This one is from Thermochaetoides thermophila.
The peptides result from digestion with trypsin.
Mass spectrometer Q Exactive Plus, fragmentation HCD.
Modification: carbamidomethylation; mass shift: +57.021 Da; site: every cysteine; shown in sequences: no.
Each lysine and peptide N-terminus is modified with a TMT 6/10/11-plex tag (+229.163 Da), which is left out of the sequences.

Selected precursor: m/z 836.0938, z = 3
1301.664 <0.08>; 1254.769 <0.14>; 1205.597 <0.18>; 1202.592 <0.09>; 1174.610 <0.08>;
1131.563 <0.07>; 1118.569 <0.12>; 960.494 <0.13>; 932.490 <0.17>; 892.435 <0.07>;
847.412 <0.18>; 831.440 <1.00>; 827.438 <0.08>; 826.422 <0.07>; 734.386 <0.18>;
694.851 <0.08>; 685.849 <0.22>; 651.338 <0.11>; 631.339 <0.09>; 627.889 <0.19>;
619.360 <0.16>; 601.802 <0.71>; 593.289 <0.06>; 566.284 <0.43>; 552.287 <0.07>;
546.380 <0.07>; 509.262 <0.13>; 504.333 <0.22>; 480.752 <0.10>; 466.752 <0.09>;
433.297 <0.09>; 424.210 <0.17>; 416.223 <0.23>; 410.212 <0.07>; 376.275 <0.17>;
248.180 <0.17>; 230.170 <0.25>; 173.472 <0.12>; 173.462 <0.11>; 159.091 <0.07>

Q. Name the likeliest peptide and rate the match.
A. TYHSEIGNAVSWTPN(+0.98)DQK - 0.99

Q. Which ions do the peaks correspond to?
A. 159.091 (Imm-W), 230.170 (whole tag), 376.275 (y1), 416.223 (y5^2), 424.210 (b5^2), 466.752 (y6^2), 480.752 (b6^2), 504.333 (y2), 509.262 (b7^2), 566.284 (b8^2), 593.289 (b9-17^2), 601.802 (b9^2), 619.360 (y3), 631.339 (b3), 651.338 (b10^2), 685.849 (b11-18^2), 694.851 (b11^2), 734.386 (y4), 831.440 (y5), 847.412 (b5), 932.490 (y6), 960.494 (b6), 1118.569 (y7), 1131.563 (b8), 1174.610 (a9), 1202.592 (b9), 1205.597 (y8), 1301.664 (b10)

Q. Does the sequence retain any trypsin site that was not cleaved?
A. The peptide contains none.

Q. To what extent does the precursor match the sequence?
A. The m/z should be 836.0920 in theory, so the error is +2.2 ppm.